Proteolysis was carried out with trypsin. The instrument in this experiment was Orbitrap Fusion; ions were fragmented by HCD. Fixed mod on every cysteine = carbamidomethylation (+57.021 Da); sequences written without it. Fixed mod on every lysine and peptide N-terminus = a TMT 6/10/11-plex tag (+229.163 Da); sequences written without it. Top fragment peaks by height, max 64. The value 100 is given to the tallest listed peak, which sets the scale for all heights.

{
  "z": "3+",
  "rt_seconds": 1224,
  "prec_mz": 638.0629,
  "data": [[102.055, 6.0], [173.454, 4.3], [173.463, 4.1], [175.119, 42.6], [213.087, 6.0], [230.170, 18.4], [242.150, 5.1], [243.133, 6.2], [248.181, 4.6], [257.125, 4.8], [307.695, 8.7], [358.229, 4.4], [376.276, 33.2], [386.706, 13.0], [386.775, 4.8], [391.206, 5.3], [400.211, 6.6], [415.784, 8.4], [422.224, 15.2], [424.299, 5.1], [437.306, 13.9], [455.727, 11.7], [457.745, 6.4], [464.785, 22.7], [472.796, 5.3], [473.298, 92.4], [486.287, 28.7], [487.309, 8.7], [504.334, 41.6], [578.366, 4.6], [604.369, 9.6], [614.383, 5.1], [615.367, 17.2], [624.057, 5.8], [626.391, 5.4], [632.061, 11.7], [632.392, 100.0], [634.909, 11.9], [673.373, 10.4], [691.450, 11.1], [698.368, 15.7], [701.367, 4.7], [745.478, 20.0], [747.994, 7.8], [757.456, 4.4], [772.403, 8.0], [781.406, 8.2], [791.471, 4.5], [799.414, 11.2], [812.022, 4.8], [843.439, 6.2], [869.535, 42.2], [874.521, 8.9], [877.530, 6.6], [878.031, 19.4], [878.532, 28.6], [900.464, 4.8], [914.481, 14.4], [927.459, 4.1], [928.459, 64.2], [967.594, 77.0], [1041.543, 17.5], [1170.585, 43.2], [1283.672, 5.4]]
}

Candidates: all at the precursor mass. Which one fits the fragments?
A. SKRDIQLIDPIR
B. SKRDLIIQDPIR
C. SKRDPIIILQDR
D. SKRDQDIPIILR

Choice C (SKRDPIIILQDR). The b and y ions that match come to 5 for A, 5 for B, 11 for C and 5 for D.

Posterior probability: 99%
Ions assigned: 175.119 is y1, 213.087 is int(DP), 230.170 is tag ion, 242.150 is int(LQ), 415.784 is b3^2, 464.785 is b4-NH3^2, 473.298 is b4^2, 578.366 is b6^2, 626.391 is b7-NH3^2, 632.061 is parent-H2O^3, 632.392 is parent-NH3^3, 634.909 is b7^2, 691.450 is b8^2, 747.994 is b9^2, 757.456 is y6, 812.022 is b10^2, 869.535 is b11^2, 967.594 is y8
Further peaks fit a co-eluting peptide: QQPDTELEIQQK, charge 3, m/z 639.02; its peaks: 376.276 is y1, 486.287 is b2, 504.334 is y2, 698.368 is b4, 745.478 is y4, 799.414 is b5, 874.521 is y5, 928.459 is b6, 1041.543 is b7, 1170.585 is b8, 1283.672 is b9